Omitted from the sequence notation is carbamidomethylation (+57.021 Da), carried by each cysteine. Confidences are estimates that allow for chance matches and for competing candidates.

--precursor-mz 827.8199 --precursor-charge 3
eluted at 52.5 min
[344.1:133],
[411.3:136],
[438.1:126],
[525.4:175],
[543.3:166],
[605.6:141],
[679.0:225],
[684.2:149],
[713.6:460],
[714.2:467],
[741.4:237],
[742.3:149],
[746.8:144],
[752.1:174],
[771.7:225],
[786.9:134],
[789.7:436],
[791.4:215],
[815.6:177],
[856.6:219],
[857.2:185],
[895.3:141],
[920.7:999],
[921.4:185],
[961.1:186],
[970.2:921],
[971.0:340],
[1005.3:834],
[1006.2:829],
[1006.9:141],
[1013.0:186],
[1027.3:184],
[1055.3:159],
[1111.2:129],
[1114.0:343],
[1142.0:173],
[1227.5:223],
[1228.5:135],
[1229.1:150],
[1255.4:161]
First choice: N[+0.9840]LDKAVEELTLISGQKPVITLAK (75%) or NLDKAVEELTLISGQKPVITLAK at M+1 (20%)
Protein match: Large ribosomal subunit protein uL5 (rplE, A0A2T5IP92)
Annotated peaks for the leading candidate:
y7: 741.4
y15(2+): 791.4
y17(2+): 920.7
y18(2+): 970.2
y19(2+): 1005.3
y20(3+): 713.6
y21(3+): 752.1
y22(3+): 789.7
b3: 344.1
b5: 543.3
b11: 1227.5
b13(2+): 714.2
b5-18: 525.4
b19(3+) or y13(2+): 684.2
y7 isotope: 742.3
b11 isotope: 1228.5

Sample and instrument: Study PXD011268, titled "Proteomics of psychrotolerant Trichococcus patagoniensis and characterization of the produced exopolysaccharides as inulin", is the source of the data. organism=Trichococcus patagoniensis. Sample conditions: strain: DSM 18806T; material: cells; treatment: growth at 0 °C; extract: French press lysate, in-gel tryptic digest; fraction: gel slice d. Digestion enzyme: trypsin. Acquisition details: instrument LTQ Orbitrap, fragmentation CID. Fragment masses are of low resolution, good to about 0.5 m/z.